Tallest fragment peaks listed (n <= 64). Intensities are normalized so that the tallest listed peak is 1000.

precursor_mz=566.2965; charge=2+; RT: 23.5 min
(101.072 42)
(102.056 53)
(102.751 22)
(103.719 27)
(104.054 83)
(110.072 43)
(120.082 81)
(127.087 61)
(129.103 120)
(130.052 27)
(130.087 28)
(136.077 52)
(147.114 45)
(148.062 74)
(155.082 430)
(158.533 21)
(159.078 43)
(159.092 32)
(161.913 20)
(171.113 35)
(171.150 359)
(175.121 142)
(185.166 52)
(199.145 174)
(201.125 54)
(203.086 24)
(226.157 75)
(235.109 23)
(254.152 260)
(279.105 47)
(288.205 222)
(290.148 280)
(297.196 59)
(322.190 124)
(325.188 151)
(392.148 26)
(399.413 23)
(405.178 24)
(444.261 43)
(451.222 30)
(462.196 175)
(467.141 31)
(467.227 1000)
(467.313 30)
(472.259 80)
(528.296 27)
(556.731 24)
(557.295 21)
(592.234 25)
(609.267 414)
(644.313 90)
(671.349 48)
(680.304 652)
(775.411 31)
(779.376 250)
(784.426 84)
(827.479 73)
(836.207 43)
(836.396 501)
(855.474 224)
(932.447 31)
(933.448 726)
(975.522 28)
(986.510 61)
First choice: VVPGVAFGDDR
Posterior probability: 0.99
Other contenders: -
Calculated monoisotopic mass: 1130.5720 Da
Intensity explained: 71%
Peptide ends: one end was not made by the enzyme
Residues whose order the peaks leave open: none
Peak annotations:
Imm-F 120.082
int. PG-CO 127.087
int. PG 155.082
int. VA 171.113
a2 171.150
y1 175.121
b2 199.145
int. VPG 254.152
y2 290.148
int. PGVA 325.188
y3 405.178
y4 462.196
y9(2+) 467.227
int. PGVAF 472.259
parent-H2O(2+) 557.295
y5-NH3 592.234
y5 609.267
y6 680.304
y7 779.376
y8 836.396
y9 933.448

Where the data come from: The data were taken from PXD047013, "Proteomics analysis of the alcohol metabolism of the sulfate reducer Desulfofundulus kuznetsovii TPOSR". The sample is from Desulfofundulus sp. TPOSR. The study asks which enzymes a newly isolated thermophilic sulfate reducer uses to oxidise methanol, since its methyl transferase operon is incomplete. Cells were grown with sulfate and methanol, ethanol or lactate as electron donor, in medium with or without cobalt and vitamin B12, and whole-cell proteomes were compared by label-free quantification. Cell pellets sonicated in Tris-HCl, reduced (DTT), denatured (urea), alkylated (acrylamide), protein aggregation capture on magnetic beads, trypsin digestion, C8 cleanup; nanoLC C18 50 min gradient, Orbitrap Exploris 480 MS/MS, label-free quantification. The proteins underwent trypsin digestion. Setup: Orbitrap Exploris 480, HCD.